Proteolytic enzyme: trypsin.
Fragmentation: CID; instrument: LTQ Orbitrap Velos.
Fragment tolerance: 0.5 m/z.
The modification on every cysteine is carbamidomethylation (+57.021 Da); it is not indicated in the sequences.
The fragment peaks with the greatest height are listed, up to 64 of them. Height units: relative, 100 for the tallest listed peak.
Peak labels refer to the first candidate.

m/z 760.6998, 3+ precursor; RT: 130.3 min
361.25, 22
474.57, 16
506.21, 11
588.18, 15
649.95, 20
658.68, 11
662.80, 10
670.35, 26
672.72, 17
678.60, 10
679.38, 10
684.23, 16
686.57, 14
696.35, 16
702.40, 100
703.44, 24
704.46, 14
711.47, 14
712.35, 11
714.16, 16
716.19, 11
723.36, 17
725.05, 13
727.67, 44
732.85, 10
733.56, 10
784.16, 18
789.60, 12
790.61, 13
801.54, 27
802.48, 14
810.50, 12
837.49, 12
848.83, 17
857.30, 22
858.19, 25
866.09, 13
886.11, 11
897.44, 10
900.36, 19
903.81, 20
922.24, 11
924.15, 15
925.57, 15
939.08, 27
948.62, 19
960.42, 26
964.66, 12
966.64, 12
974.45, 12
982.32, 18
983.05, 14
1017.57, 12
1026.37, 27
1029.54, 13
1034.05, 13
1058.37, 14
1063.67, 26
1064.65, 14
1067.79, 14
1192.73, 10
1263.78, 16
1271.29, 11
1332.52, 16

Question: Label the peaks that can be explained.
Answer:
361.25,y3
702.40,y6
801.54,y7
948.62,y8
1063.67,y9
1192.73,y10
670.35,y11^2
727.67,y12^2
784.16,y13^2
939.08,y15^2
1026.37,y17^2
1332.52,b11
903.81,b15^2
960.42,b16^2
1067.79,b18^2
703.44,y6 M+1
802.48,y7 M+1
1064.65,y9 M+1

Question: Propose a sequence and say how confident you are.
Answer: DNSSYFLNFEDFVNNLTLK
Posterior probability: 99%
Also possible: none close